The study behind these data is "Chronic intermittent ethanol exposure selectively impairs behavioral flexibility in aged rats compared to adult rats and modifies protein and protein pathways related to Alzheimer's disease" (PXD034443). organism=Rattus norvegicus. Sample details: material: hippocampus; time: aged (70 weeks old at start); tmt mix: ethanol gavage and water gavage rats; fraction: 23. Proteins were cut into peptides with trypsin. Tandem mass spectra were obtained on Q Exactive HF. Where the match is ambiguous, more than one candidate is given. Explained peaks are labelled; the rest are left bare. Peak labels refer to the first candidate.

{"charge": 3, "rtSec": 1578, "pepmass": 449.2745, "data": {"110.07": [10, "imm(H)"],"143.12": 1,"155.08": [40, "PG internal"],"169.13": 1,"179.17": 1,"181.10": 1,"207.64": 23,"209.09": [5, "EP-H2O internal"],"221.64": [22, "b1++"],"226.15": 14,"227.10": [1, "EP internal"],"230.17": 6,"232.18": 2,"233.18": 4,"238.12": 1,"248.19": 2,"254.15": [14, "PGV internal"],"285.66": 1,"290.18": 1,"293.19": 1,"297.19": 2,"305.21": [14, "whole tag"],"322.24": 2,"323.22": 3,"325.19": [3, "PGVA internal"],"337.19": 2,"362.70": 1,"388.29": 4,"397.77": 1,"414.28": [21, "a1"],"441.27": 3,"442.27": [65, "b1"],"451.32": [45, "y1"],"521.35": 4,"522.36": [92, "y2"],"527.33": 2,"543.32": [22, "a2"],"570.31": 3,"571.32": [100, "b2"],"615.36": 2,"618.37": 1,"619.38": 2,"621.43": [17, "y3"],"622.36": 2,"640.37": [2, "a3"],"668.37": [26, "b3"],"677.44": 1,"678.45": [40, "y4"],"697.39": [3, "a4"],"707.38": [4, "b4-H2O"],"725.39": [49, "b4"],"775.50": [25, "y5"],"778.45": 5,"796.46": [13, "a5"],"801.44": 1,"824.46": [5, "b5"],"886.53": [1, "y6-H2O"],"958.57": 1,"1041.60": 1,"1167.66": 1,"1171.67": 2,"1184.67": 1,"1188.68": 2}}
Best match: [+304.2071]-HEPGVAK[+304.2071], 0.99
Mods: a TMTpro tag on the N-terminus and a TMTpro tag on K7; Chemical formula: C48[13C]14H102N12[15N]4O16; Calculated mass: 1344.8011 Da; Error: +0.4 ppm; Precursor neutral mass: 1344.802 Da